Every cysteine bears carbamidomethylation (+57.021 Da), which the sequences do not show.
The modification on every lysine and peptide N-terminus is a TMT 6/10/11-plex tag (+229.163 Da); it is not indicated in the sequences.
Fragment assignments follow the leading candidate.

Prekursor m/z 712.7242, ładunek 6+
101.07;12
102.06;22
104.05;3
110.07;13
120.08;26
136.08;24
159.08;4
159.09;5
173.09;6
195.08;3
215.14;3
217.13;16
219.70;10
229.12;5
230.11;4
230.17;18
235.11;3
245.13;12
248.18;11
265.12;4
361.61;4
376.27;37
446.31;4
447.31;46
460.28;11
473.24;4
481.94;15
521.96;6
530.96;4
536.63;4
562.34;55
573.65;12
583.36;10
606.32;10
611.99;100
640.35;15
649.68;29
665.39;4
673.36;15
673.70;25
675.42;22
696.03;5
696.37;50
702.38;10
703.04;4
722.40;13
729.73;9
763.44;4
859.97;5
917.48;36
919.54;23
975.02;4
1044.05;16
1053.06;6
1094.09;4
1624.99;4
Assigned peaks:
101.07 → Imm-Q
102.06 → Imm-E
110.07 → Imm-H
120.08 → Imm-F
136.08 → Imm-Y
159.08 → internal AS
173.09 → internal AT
215.14 → internal LT
217.13 → internal PF-CO
229.12 → internal VE
230.11 → internal TQ
230.17 → cleaved tag
235.11 → internal YA
245.13 → internal PF
265.12 → internal TY
376.27 → y1
447.31 → y2
460.28 → y6(2+)
473.24 → internal PFID
481.94 → b8(3+)
530.96 → b9(3+)
562.34 → y3
573.65 → b10(3+)
583.36 → b6(2+)
611.99 → b11(3+)
649.68 → b12(3+)
673.36 → b13(3+)
673.70 → b13(3+) isotope
675.42 → y4
702.38 → b14(3+)
722.40 → b8(2+)
859.97 → b10(2+)
917.48 → b11(2+)
919.54 → y6
1044.05 → b14-H2O(2+)
1053.06 → b14(2+)
Proposed peptide: VKVENHYDFQDIASVVALTQTYATAEPFIDAK (prob. 0.90)
Modifications: only the fixed ones
Formula: C187[13C]12H307N42[15N]3O58
Calculated mass: 4270.2770 Da
Bond coverage: 13 of 31
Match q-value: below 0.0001
Species: Mus musculus

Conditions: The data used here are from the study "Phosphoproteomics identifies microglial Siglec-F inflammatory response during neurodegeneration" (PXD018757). The sample under study is from Mus musculus. Cleaved with trypsin. Ion dissociation was performed by HCD.